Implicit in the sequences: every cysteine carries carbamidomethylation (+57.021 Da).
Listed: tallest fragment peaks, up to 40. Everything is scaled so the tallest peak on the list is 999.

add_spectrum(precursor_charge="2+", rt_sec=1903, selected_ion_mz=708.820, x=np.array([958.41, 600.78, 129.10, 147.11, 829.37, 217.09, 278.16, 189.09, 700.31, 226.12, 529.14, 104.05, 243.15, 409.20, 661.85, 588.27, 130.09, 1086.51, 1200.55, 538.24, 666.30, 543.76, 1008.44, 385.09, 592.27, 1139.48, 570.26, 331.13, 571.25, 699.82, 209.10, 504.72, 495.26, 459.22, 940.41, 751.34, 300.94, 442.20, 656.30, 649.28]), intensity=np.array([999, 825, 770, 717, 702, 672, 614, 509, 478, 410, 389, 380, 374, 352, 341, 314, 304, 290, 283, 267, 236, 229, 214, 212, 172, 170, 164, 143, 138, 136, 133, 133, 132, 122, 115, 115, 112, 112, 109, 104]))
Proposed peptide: SENKEYQEMMK
Posterior probability: 99%
Molecular formula: C58H93N15O22S2 | Theoretical neutral mass: 1415.6061 Da | Intensity explained: 87% | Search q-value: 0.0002 | Organism: Carnobacterium maltaromaticum | Stretches of unproven order: S1-E2
Ions assigned: 958.41 = y7+, 600.78 = y9++, 129.10 = y1-H2O+, 147.11 = y1+, 829.37 = y6+, 217.09 = b2+, 278.16 = y2+, 189.09 = a2+, 700.31 = precursor-NH3++, 104.05 = immonium M, 243.15 = int(NK), 409.20 = y3+, 588.27 = b5+, 130.09 = y1-NH3+, 1086.51 = y8+, 1200.55 = y9+, 538.24 = y4+, 666.30 = y5+, 543.76 = y8++, 1008.44 = b8+, 592.27 = y9-NH3++, 1139.48 = b9+, 570.26 = b5-H2O+, 331.13 = b3+, 571.25 = b5-NH3+, 699.82 = precursor-H2O++, 504.72 = b8++, 459.22 = b4+, 940.41 = y7-H2O+, 751.34 = b6+, 442.20 = b4-NH3+, 656.30 = y10-H2O++, 649.28 = y5-NH3+

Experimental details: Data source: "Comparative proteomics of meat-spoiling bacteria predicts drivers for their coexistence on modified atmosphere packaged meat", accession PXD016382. Sample conditions: material: bacterial cells; medium: meat simulation medium; time: exponential growth phase. Enzyme: trypsin. Run on Q Exactive HF-X, fragmented with HCD.